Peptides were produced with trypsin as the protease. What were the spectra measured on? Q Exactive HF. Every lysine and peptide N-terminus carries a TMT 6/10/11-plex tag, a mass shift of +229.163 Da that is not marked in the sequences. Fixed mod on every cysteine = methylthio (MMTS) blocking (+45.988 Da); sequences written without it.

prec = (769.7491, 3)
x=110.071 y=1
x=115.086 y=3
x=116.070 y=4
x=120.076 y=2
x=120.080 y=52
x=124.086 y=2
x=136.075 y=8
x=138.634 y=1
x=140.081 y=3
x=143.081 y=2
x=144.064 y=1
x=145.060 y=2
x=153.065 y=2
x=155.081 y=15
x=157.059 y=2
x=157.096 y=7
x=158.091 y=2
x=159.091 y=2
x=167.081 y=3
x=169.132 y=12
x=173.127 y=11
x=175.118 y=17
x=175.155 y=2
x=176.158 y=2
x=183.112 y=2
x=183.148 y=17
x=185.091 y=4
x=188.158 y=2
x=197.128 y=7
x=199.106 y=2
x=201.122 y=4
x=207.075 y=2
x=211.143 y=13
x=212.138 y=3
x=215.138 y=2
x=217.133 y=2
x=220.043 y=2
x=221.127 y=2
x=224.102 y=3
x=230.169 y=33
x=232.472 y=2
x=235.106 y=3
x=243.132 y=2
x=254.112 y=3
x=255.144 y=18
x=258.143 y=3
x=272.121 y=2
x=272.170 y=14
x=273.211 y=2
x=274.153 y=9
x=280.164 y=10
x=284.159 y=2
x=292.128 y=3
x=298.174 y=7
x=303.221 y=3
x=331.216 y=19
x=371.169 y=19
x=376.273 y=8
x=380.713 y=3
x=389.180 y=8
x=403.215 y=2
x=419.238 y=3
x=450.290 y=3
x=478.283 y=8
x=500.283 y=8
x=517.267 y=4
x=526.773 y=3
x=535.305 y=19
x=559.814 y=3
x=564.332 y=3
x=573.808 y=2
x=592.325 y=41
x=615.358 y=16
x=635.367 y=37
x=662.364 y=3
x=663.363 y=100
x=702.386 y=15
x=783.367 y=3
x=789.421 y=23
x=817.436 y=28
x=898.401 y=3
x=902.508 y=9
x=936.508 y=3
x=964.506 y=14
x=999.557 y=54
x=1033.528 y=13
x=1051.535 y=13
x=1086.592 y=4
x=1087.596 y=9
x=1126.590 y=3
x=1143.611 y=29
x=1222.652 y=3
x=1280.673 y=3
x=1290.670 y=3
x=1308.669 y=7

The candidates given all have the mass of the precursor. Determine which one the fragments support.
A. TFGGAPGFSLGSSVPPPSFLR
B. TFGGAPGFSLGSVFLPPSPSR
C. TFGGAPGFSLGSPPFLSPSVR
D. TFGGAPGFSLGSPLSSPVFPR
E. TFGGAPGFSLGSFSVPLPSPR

Best fit: D
Matched b and y ion counts: 14 for A, 14 for B, 15 for C, 20 for D and 15 for E.

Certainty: confident
Annotation: 663.36 is b5, 999.56 is y9, 120.08 is immonium F, 592.33 is b4, 635.37 is a5, 230.17 is whole tag, 1143.61 is y11, 817.44 is b7, 789.42 is y7, 535.31 is b3, 331.22 is b1, 255.14 is y2-NH3, 183.15 is int. PL-CO, 175.12 is y1, 615.36 is y5, 702.39 is y6, 155.08 is int. PG, 272.17 is y2, 964.51 is b8, 211.14 is int. PL, 1033.53 is b9-H2O, 1051.54 is b9, 169.13 is int. PV-CO, 173.13 is int. SL-CO, 280.16 is int. SPL-H2O, 902.51 is y8, 389.18 is int. PGFS, 478.28 is b2, 500.28 is y9(2+), 197.13 is int. PV, 157.10 is int. SP-CO, 1308.67 is b12, 298.17 is int. SPL, 201.12 is int. SL, 1086.59 is y10, 185.09 is int. SP, 419.24 is y3, 303.22 is a1, 167.08 is int. SP-H2O, 564.33 is a4, 292.13 is int. GFS, 936.51 is a8, 1280.67 is a12, 450.29 is a2, 1290.67 is b12-H2O, 1126.59 is y11-NH3, 258.14 is int. SLG, 235.11 is int. FS, 254.11 is int. SSP-H2O, 158.09 is y1-NH3, 284.16 is int. SPV, 145.06 is int. GS, 272.12 is int. SSP, 183.11 is int. SL-H2O